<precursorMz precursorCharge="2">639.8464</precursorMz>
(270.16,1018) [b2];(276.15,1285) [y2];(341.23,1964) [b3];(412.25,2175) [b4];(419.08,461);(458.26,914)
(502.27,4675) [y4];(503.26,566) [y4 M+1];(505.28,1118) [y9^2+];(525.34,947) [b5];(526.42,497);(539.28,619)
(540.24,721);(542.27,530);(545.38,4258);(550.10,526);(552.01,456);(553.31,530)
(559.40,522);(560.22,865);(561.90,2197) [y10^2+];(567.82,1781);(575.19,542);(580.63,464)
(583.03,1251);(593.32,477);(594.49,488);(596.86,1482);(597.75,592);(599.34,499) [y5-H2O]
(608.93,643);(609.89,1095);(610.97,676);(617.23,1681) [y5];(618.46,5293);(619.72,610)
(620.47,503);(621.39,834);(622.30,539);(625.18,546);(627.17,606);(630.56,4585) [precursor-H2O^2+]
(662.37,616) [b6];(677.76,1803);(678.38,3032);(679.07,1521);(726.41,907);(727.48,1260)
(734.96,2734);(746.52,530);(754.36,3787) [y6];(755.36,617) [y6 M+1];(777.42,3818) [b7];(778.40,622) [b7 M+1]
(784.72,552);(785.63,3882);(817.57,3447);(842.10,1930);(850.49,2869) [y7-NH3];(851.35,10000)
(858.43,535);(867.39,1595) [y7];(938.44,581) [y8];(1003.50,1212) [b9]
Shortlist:
1. [Carbamyl]-LLAALHDPETR: highly likely
Modifications: carbamylation on the N-terminus
Chemical formula: C55H91N17O18
Explained intensity: 38%
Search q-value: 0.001

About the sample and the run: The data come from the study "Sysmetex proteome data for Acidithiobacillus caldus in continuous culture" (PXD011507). Species: Acidithiobacillus caldus. Sample details: strain: DSM 8584; genome: GCF_000175575.2; setting: axenic continuous culture, 38 °C; medium: Mackintosh basal salt medium with 5 mM potassium tetrathionate, pH 2.0. Proteolysis was carried out with trypsin. Spectra were acquired by CID fragmentation; the instrument was LTQ Orbitrap Elite. Low-resolution MS/MS; allow 0.5 m/z on fragment masses.